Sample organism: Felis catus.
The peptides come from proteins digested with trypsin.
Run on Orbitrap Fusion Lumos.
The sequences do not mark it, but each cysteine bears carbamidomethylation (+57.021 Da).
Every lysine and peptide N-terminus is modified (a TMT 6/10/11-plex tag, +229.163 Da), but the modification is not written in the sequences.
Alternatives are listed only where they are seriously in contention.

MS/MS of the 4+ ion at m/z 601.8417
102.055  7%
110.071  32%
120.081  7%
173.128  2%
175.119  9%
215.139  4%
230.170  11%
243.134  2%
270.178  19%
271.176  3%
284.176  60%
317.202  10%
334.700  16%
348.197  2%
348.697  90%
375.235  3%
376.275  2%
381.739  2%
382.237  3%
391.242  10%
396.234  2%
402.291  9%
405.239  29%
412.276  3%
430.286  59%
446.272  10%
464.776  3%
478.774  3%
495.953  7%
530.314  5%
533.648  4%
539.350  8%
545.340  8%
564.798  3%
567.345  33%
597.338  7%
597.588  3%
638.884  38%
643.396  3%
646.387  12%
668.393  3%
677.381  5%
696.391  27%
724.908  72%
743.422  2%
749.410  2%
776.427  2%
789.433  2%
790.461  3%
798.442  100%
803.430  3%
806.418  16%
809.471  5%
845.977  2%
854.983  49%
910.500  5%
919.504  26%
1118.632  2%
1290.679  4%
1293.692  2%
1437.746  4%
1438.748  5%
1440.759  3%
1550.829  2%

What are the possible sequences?
SLHELFGDKLCTVASLR, probability 99%

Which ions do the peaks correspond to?
175.119 is y1, 375.235 is y3, 446.272 is y4, 545.340 is y5, 646.387 is y6, 806.418 is y7, 919.504 is y8, 638.884 is y9^2, 724.908 is y11^2, 798.442 is y12^2, 854.983 is y13^2, 317.202 is b1, 430.286 is b2, 567.345 is b3, 284.176 is b3^2, 696.391 is b4, 348.697 is b4^2, 809.471 is b5, 405.239 is b5^2, 478.774 is b6^2, 564.798 is b8^2, 743.422 is b9^2, 495.953 is b9^3, 533.648 is b10^3, 677.381 is b14^3, 271.176 is y2-NH3, 789.433 is y12-H2O^2, 845.977 is y13-H2O^2, 910.500 is y14-H2O^2, 412.276 is b2-H2O, 396.234 is b5-H2O^2, 402.291 is a2, 539.350 is a3, 668.393 is a4, 597.338 is parent-H2O^4, 597.588 is parent-NH3^4, 215.139 is int EL-CO, 243.134 is int EL, 530.314 is int GDK, 643.396 is int GDKL, 102.055 is imm. E, 110.071 is imm. H, 120.081 is imm. F, 230.170 is tag ion

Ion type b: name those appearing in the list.
b1, b2, b3, b4, b5, b6, b8, b9, b10 and b14.